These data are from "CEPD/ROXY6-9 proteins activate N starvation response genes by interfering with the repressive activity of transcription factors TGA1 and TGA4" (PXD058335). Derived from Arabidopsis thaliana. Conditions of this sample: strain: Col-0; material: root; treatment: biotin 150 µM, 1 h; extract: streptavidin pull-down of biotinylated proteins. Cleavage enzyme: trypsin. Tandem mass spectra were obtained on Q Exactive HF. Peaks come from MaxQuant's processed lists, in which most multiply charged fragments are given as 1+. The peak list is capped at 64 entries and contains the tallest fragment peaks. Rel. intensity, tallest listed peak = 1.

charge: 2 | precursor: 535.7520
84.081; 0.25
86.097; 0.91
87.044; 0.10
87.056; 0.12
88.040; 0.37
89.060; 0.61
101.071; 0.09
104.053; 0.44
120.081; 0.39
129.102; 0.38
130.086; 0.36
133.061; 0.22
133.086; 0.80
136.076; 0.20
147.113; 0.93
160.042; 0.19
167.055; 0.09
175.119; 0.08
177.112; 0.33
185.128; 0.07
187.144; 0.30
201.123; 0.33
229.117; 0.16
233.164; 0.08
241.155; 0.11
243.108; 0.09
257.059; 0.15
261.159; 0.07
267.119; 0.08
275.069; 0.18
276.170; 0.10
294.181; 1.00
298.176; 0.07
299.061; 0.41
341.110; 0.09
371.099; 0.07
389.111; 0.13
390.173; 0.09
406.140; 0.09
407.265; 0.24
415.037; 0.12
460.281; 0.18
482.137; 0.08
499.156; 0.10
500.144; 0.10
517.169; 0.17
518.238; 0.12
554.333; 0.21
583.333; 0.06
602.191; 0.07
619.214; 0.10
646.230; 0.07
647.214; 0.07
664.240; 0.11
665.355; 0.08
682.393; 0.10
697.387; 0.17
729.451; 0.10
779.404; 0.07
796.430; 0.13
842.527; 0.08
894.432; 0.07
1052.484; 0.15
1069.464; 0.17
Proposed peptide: (fo)-MDNQFIFK
How sure: moderate, 75%
Close rivals: none
Precursor neutral mass: 1069.489 Da
Annotated peaks:
imm K-NH3	84.081
imm L/I	86.097
imm N	87.056
imm D	88.040
imm Q	101.071
imm M	104.053
imm F	120.081
y1-H2O	129.102
y1-NH3	130.086
y1	147.113
b1	160.042
int. FI-CO	233.164
int. NQ	243.108
b2-H2O	257.059
int. FI	261.159
b2	275.069
y2-H2O	276.170
y2	294.181
b3-H2O	371.099
b3	389.111
int. NQF	390.173
y3	407.265
b4-H2O	499.156
b4-NH3	500.144
b4	517.169
y4	554.333
b5-H2O	646.230
b5-NH3	647.214
b5	664.240
y5	682.393
y6-NH3	779.404
y6	796.430
y7-NH3	894.432